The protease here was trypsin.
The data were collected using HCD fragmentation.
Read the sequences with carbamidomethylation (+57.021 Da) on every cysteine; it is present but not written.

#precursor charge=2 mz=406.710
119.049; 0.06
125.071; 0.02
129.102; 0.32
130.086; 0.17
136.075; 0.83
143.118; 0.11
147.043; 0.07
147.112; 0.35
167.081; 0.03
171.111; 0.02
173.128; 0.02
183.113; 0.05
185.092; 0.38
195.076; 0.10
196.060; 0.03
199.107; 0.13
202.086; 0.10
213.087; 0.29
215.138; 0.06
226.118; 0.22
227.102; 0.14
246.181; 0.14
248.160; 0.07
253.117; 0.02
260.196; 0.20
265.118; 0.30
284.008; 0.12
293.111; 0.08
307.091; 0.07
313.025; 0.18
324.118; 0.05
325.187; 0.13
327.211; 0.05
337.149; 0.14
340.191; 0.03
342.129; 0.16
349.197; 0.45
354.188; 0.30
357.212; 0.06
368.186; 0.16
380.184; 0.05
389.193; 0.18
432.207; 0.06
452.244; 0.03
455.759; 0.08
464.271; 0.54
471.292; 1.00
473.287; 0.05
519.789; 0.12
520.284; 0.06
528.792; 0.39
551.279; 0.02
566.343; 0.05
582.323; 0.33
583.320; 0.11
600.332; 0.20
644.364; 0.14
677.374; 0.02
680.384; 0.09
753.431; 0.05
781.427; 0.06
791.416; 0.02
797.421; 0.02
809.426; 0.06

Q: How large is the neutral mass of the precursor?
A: Subtract 1.00728 from the m/z and multiply the result by 2: 811.405 Da.

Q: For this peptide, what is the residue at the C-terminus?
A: That is lysine (K).

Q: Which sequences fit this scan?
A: N(deam)PEPNIK
Probability: 0.99

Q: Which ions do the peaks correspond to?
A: y1-H2O at 129.102; y1-NH3 at 130.086; y1 at 147.112; a2 at 185.092; b2-H2O at 195.076; b2-NH3 at 196.060; b2 at 213.087; y2 at 260.196; b3-H2O at 324.118; internal PNI at 325.187; y6-H2O^2 at 340.191; b3 at 342.129; y6^2 at 349.197; y3-NH3 at 357.212; y4 at 471.292; internal PEPNI at 551.279; y5-H2O at 582.323; y5 at 600.332

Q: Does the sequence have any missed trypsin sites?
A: No.

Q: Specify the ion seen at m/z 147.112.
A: The peak at m/z 147.112 belongs to y1, i.e. the last residue (K), charge 1+.